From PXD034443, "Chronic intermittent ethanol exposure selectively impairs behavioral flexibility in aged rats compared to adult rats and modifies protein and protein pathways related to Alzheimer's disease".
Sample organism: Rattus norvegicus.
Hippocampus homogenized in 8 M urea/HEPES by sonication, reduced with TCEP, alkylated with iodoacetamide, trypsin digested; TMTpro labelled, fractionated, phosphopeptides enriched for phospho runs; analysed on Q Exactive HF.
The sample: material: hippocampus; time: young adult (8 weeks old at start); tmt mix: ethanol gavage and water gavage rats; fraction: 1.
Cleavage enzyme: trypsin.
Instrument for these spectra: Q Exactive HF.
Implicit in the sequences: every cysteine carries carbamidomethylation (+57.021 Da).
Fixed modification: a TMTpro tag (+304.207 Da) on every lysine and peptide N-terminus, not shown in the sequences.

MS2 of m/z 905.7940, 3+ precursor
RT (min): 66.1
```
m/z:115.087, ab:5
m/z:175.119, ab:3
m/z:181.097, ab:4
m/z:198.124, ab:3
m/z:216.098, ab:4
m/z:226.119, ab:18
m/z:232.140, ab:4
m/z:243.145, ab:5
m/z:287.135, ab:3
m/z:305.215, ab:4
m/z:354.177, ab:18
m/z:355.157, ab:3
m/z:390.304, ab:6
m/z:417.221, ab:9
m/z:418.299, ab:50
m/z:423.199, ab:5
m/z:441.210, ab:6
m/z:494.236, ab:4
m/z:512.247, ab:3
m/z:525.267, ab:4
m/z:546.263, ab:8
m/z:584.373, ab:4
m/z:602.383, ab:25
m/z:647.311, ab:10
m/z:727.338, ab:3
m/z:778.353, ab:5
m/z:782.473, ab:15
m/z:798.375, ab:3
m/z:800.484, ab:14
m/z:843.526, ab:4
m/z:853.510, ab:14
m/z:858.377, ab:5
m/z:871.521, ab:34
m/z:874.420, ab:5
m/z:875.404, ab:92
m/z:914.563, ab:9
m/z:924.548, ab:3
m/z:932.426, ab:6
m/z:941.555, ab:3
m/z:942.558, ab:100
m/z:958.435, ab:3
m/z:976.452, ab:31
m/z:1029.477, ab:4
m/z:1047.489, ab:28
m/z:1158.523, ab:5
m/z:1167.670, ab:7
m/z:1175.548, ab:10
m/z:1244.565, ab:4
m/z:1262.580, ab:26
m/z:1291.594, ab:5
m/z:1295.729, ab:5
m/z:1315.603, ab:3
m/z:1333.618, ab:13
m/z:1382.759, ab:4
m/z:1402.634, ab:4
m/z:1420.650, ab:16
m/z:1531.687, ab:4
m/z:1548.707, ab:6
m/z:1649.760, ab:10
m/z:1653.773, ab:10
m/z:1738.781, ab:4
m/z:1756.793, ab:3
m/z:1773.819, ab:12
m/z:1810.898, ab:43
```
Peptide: LPSPTAAPQQSASQATPMTQ[Deamidated]GQGR 95%
Modifications: deamidation on Q20; Formula: C107[13C]7H188N32[15N]2O40S; Precursor mass error: -0.6 ppm; Intensity explained: 85%; Backbone bonds with an ion: 19 of 23; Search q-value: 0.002; From protein: Synapsin-1 (Syn1, P09951); Species: Rattus norvegicus; Measured neutral mass: 2714.360 Da
Ion assignments: [(942.56, "b_7"), (875.40, "y_8"), (418.30, "b_1"), (871.52, "b_6"), (976.45, "y_9"), (1047.49, "y_10"), (1262.58, "y_12"), (602.38, "b_3"), (354.18, "internal PQQ"), (226.12, "internal PQ"), (1420.65, "y_14"), (782.47, "b_5-18"), (800.48, "b_5"), (853.51, "b_6-18"), (1333.62, "y_13"), (1773.82, "y_17"), (647.31, "y_6"), (1175.55, "y_11"), (914.56, "a_7"), (417.22, "y_4"), (546.26, "y_5"), (1167.67, "b_9"), (390.30, "a_1"), (1548.71, "y_15"), (441.21, "internal PQQS"), (1295.73, "b_10"), (778.35, "y_7"), (1158.52, "y_11-17"), (858.38, "y_8-17"), (1244.57, "y_12-18"), (843.53, "a_6"), (525.27, "internal PSPTAA"), (1382.76, "b_11"), (584.37, "b_3-18"), (1029.48, "y_10-18"), (1531.69, "y_15-17"), (1402.63, "y_14-18"), (216.10, "internal QS"), (232.14, "y_2"), (305.22, "whole tag"), (924.55, "b_7-18"), (1756.79, "y_17-17"), (512.25, "internal PQQSA"), (198.12, "internal PQ-28"), (287.14, "internal QSA"), (1315.60, "y_13-18"), (175.12, "y_1")]